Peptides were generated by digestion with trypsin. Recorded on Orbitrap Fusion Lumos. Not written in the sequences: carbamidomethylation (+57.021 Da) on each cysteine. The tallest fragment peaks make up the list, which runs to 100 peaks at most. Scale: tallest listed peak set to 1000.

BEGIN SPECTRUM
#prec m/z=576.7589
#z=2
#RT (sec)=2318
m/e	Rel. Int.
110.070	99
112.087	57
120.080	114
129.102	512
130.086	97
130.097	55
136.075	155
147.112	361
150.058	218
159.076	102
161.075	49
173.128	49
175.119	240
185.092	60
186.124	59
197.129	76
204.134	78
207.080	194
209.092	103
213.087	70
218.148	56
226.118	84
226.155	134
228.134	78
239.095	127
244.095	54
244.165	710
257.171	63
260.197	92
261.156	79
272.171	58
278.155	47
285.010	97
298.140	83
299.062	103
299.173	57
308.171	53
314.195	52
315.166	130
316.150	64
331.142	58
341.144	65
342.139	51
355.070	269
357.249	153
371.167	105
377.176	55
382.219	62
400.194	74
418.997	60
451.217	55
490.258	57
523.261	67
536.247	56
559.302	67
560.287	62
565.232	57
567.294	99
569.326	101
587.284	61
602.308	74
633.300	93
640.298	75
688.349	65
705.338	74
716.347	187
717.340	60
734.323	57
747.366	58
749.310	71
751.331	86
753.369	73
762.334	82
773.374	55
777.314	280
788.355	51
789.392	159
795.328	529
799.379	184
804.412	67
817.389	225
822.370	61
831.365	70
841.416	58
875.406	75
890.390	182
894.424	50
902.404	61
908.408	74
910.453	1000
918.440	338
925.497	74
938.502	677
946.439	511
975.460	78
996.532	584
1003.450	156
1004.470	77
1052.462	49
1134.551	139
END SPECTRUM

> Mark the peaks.
150.058 → y1+
207.080 → y2+
382.219 → b3+
602.308 → b5+
716.347 → b6+
817.389 → b7+
946.439 → b8+
1003.450 → b9+
799.379 → b7-H2O+
400.194 → b7-H2O++
688.349 → a6+
918.440 → a8+
975.460 → a9+
112.087 → immonium R-NH3
136.075 → immonium Y

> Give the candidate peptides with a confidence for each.
RPQYGNTEGM, confident

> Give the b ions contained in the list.
b3, b5, b6, b7, b8 and b9.

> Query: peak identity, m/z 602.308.
That peak, m/z 602.308, is b5+: the first 5 residues (RPQYG), charge 1+.

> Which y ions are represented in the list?
y1 and y2.

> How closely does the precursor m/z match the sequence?
Referenced to the computed m/z of 576.7588, the error is +0.3 ppm.